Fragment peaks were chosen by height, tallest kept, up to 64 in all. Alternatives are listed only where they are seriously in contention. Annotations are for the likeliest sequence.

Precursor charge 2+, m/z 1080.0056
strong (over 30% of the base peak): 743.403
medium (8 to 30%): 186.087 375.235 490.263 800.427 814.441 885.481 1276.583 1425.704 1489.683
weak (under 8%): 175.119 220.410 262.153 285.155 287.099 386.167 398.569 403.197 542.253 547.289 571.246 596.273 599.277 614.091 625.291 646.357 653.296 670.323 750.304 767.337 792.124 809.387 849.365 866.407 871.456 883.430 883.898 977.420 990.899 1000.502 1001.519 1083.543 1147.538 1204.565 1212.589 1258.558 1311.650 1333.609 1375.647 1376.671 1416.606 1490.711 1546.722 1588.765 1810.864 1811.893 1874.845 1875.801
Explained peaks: 175.119 y1, 262.153 y2, 375.235 y3, 490.263 y4, 646.357 y6, 743.403 y7, 814.441 y8, 885.481 y9, 1000.502 y10, 1147.538 y11, 1276.583 y12, 1375.647 y13, 1489.683 y14, 1588.765 y15, 1874.845 y18, 186.087 b2, 285.155 b3, 571.246 b6, 670.323 b7, 883.430 b9, 1416.606 b14, 1083.543 y11-CH4SO, 1212.589 y12-CH4SO, 1258.558 y12-H2O, 1311.650 y13-CH4SO, 1425.704 y14-CH4SO, 1810.864 y18-CH4SO, 653.296 b7-NH3, 767.337 b8-NH3, 866.407 b9-NH3, 287.099 internal GGD[+57.0215], 386.167 internal D[+57.0215]VN
Sequence: GQVGGD[+57.0215]VNVEM[+15.9949]DAAPGVDLSR
Reliability: medium
Lower-ranked matches: none

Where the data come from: The sample was obtained from Pseudomonas aeruginosa BWHPSA046. Sample details: strain: PAO1; material: total cell lysate; extract: streptavidin enrichment of desthiobiotin-clicked proteins. Proteins were cut into peptides with trypsin. The instrument in this experiment was Q Exactive Plus. Peaks come from MaxQuant's processed lists, in which most multiply charged fragments are given as 1+.